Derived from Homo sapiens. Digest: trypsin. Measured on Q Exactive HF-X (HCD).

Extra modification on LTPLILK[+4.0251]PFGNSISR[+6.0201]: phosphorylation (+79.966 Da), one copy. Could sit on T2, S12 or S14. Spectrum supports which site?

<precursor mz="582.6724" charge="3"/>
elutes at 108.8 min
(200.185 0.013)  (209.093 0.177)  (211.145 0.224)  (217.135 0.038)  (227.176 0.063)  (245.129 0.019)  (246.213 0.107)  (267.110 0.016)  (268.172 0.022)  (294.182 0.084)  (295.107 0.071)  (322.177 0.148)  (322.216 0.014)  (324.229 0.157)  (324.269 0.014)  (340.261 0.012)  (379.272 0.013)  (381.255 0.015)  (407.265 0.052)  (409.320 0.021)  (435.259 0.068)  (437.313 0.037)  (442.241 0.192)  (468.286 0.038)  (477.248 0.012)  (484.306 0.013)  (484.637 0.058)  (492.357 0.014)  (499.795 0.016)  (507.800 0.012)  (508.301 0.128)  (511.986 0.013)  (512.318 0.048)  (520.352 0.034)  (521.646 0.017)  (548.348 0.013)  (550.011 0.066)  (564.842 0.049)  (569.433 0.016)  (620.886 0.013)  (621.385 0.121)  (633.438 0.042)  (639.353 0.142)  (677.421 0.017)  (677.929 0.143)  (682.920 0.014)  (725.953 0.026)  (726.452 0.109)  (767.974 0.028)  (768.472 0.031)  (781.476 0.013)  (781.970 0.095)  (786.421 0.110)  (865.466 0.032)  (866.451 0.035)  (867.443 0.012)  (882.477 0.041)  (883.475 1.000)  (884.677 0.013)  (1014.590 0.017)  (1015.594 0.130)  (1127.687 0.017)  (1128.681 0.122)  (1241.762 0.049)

When tested against y8++ at 442.241, y12++ at 677.929 and y8 at 883.475, the placement at T2 holds and the placement at S12 does not. With the modification on T2 there is a fit to y8++ at 442.241, y12++ at 677.929 and y8 at 883.475; with it on S14 there is not. Assigned site T2: LT[+79.9663]PLILK[+4.0251]PFGNSISR[+6.0201].

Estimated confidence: 0.99
Interpreted peaks:
- int PL, 211.15
- int PF-CO, 217.14
- int LI, 227.18
- int PF, 245.13
- int LK[+4.0251], 246.21
- a2, 267.11
- y2, 268.17
- b3-H3PO4, 294.18
- b2, 295.11
- int PLI, 324.23
- int LIL, 340.26
- y3, 381.26
- b4-H3PO4, 407.27
- int PLIL, 437.31
- y8++, 442.24
- y4, 468.29
- y13+++, 484.64
- y9++, 508.30
- b5-H3PO4, 520.35
- p-H3PO4+++, 550.01
- y10++, 564.84
- int PLILK[+4.0251], 569.43
- y11++, 621.39
- b6-H3PO4, 633.44
- y6, 639.35
- y12++, 677.93
- y13++, 726.45
- y14-H3PO4++, 767.97
- y14-H3PO4++ isotope, 768.47
- y7, 786.42
- y8-H2O, 865.47
- y8-NH3, 866.45
- y8, 883.48
- y9, 1015.59
- y10, 1128.68
- y11, 1241.76